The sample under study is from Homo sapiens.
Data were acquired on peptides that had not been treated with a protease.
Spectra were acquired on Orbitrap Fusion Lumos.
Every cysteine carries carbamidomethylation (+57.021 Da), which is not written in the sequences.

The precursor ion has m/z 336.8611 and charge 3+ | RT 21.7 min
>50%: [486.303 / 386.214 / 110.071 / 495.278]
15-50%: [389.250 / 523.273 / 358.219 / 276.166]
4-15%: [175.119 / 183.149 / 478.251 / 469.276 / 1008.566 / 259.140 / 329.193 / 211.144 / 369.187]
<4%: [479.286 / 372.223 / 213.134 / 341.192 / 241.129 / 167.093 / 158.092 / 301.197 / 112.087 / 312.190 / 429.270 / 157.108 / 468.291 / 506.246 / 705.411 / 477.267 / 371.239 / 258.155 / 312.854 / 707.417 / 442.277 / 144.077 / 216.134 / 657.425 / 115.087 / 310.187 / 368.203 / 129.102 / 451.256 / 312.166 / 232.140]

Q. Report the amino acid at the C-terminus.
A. It is arginine (R).

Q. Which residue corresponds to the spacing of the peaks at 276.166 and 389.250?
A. Observed difference: 113.084. Matching residue: leucine or isoleucine (L/I). Residue mass: 113.084.

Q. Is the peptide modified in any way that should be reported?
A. No reportable modification.

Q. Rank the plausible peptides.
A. RTAGHPLTR (high)

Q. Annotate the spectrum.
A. 110.07 is imm. H | 112.09 is imm. R-NH3 | 157.11 is y1-H2O+ | 158.09 is y1-NH3+ | 175.12 is y1+ | 183.15 is int. PL-CO | 211.14 is int. PL | 241.13 is b2-NH3+ | 258.16 is b2+ | 259.14 is y2-NH3+ | 276.17 is y2+ | 301.20 is a3+ | 312.17 is b3-NH3+ | 312.19 is int. PLT | 329.19 is b3+ | 358.22 is a4+ | 368.20 is b4-H2O+ | 369.19 is b4-NH3+ | 371.24 is y3-H2O+ | 372.22 is y3-NH3+ | 386.21 is b4+ | 389.25 is y3+ | 468.29 is y4-H2O+ | 469.28 is y4-NH3+ | 486.30 is y4+ | 495.28 is a5+ | 506.25 is b5-NH3+ | 523.27 is b5+ | 1008.57 is prec+

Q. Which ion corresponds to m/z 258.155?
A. m/z 258.155 corresponds to b2+, i.e. the first 2 residues (RT), charge 1+.